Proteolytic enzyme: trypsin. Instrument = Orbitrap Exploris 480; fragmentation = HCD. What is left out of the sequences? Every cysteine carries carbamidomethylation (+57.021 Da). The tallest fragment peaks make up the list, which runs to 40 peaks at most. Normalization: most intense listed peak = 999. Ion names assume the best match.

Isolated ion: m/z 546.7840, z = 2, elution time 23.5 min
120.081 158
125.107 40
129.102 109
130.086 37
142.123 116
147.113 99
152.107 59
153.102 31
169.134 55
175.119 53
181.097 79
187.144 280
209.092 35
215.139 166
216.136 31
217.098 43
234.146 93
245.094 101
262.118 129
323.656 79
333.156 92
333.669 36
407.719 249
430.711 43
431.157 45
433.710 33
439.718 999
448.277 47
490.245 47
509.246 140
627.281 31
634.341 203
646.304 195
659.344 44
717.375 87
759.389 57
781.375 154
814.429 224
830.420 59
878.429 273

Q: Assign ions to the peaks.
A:
- 439.718: y8^2
- 187.144: a2
- 878.429: y8
- 407.719: y8-CH4SO^2
- 814.429: y8-CH4SO
- 634.341: y6
- 215.139: b2
- 781.375: y7
- 129.102: y1-H2O
- 245.094: int PM(+15.99)
- 147.113: y1
- 234.146: y2
- 717.375: y7-CH4SO
- 448.277: y4
- 490.245: y9^2
- 431.157: int PM(+15.99)GE
- 430.711: y8-H2O^2
- 130.086: y1-NH3
- 216.136: y2-H2O
- 627.281: b6-H2O

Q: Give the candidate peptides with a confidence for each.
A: LTPM(+15.99)GETLSK
ID confidence: high